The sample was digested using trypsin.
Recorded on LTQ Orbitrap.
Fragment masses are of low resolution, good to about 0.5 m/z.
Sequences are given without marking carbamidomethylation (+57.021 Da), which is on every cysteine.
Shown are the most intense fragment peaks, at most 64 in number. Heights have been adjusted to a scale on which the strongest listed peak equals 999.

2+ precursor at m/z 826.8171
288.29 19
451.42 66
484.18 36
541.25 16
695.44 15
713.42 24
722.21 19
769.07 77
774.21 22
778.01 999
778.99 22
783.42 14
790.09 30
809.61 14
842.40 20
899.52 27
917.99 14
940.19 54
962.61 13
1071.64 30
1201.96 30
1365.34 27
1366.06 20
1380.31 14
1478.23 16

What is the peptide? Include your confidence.
(+42.01)-S(+79.97)DQEGDWDFYLR 0.99

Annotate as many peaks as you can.
288.29 y2
451.42 y3
484.18 b4-98
541.25 b5-98
695.44 y5-18
713.42 y5
778.01 precursor-98^2
842.40 b7-98
899.52 y6
940.19 b7
1071.64 y8
1365.34 b10